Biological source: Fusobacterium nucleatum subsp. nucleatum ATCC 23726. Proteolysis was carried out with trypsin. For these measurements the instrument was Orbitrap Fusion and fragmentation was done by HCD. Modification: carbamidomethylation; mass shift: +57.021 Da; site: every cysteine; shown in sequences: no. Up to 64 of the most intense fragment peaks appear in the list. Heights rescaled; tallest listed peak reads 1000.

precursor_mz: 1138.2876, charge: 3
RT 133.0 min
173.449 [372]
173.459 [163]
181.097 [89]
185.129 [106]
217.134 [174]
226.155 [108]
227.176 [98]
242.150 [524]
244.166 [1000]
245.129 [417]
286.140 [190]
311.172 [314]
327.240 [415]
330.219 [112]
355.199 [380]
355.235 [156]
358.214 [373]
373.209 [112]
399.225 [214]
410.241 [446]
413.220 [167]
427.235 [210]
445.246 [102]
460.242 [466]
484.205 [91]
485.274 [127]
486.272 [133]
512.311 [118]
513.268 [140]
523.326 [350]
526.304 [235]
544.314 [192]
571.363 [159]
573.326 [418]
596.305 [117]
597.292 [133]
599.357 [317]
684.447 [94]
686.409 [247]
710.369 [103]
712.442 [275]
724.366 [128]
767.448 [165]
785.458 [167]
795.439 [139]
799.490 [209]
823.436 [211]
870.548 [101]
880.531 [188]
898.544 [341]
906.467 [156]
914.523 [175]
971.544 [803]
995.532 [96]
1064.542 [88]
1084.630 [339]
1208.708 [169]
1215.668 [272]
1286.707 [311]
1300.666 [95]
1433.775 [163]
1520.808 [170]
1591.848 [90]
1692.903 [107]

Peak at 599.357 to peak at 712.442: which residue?
The observed gap, 113.085, agrees with the residue mass of leucine or isoleucine (L/I), 113.084.

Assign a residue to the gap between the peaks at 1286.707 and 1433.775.
A gap of 147.068 fits phenylalanine (F), residue mass 147.068.

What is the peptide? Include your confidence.
LAGLPFISVPVNPTTGGVTASFAMLGDIIISEPK
Estimated probability: 99%

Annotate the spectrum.
y2 (244.166), y3 (373.209), y4 (460.242), y5 (573.326), y6 (686.409), y7 (799.490), y8 (914.523), y9 (971.544), y9^2 (486.272), y10 (1084.630), y11 (1215.668), y12 (1286.707), y13 (1433.775), y14 (1520.808), y15 (1591.848), y16 (1692.903), b2 (185.129), b3 (242.150), b4 (355.235), b6 (599.357), b7 (712.442), b9 (898.544), b12 (1208.708), y2-H2O (226.155), y3-H2O (355.199), b9-H2O (880.531), a4 (327.240), a6 (571.363), a7 (684.447), a9 (870.548), internal-PF-CO (217.134), internal-II (227.176), internal-PF (245.129), internal-LGD (286.140), internal-PVN (311.172), internal-LPF (358.214), internal-LGDI (399.225), internal-VPVN (410.241), internal-PFIS (445.246), internal-PTTGGV (513.268), internal-PFISV (544.314)

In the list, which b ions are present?
b2, b3, b4, b6, b7, b9 and b12.

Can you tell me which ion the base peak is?
m/z 244.166 is labelled y2, which refers to the last 2 residues (PK), charge 1+.

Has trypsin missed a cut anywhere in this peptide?
It has none.

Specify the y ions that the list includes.
y2, y3, y4, y5, y6, y7, y8, y9, y10, y11, y12, y13, y14, y15 and y16.